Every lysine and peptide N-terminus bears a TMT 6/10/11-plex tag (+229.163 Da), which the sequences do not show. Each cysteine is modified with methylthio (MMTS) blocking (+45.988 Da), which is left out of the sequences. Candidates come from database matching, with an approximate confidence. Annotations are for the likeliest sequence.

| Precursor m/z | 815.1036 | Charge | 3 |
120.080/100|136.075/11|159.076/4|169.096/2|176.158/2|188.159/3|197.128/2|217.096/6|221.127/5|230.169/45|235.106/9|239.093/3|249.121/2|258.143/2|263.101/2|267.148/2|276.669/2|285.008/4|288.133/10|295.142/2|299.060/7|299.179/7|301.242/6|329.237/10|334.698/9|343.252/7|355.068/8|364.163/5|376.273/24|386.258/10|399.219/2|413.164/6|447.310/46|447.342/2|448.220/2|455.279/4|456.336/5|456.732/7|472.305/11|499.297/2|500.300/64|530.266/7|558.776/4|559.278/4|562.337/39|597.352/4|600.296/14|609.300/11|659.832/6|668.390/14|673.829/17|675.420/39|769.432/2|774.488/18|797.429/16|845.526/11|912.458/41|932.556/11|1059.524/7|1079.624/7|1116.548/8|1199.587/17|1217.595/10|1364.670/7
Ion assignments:
imm. F: 120.080
int. GT: 159.076
int. PA: 169.096
int. FS-H2O: 217.096
int. TF-CO: 221.127
whole tag: 230.169
int. FS: 235.106
int. TF: 249.121
int. SAV: 258.143
int. DF: 263.101
int. FF-CO: 267.148
int. FF: 295.142
a_1: 301.242
b_1: 329.237
y_1: 376.273
b_2: 386.258
int. AVID: 399.219
int. PAED: 413.164
y_2: 447.310
a_3: 472.305
b_3: 500.300
y_3: 562.337
b_4: 597.352
b_5: 668.390
y_4: 675.420
a_6: 769.432
y_5: 774.488
b_6: 797.429
y_6: 845.526
b_7: 912.458
y_7: 932.556
b_8: 1059.524
y_8: 1079.624
b_9: 1116.548
b_10-H2O: 1199.587
b_10: 1217.595
b_11: 1364.670
Candidates: {"VGNPAEDFGTFFSAVIDAK": "90%"}
Matched intensity: 79%; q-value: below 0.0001; Precursor neutral mass: 2442.289 Da; Residues the ladder does not order: none

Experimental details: The study's record names Mus musculus and Rattus norvegicus. Digestion: trypsin. Acquisition instrument: Q Exactive HF.